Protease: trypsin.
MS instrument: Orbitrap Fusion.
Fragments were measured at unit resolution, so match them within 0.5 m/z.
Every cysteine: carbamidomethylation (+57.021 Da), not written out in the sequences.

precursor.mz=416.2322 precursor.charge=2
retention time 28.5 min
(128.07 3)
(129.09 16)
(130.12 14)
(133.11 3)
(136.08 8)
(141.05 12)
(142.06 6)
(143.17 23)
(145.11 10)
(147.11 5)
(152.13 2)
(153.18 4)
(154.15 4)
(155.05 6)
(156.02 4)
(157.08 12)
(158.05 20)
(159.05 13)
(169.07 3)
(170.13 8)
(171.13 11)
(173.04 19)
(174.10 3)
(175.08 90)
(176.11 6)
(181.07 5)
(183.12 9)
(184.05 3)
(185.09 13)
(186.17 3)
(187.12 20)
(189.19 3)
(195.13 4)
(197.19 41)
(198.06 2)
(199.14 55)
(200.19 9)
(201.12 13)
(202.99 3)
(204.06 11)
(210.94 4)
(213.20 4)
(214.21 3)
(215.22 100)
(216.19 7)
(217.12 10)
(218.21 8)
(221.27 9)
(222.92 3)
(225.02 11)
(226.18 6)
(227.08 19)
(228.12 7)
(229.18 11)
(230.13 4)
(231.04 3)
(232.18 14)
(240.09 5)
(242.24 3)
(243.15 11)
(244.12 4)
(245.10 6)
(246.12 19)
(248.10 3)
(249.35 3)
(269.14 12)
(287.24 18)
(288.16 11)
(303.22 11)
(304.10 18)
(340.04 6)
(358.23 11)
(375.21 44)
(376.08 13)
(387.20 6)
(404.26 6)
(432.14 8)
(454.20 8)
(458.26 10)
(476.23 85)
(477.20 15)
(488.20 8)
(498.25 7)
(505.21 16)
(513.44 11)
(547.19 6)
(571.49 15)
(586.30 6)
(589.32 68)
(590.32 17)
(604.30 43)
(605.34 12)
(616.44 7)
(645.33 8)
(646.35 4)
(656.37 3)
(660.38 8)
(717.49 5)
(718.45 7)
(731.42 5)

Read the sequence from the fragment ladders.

Converting the precursor at m/z 416.2322 (2+) to neutral mass gives 830.450 Da.

Take water plus a proton (19.018) as the start and read the y series from the C-terminus:
y1 175.08: +156.06 = R
y2 304.10: +129.02 = E
y3 375.21: +71.11 = A
y4 476.23: +101.02 = T
y5 589.32: +113.09 = L/I
MH+ - last y ion: 242.14 = a gap consistent with E + L/I, or K/Q + N

What the steps support is [242.14]LTAER; they leave the rest open. Read L as L or I.

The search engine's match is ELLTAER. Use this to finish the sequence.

242.14 = EL (calculated 242.127)
The peptide's calculated mass is 830.450 Da.

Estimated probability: 0.99
Peak labels:
157.08 y1-H2O
158.05 y1-NH3
175.08 y1
215.22 a2
225.02 b2-H2O
243.15 b2
304.10 y2
375.21 y3
376.08 y3 M+1
458.26 y4-H2O
476.23 y4
477.20 y4 M+1
589.32 y5
590.32 y5 M+1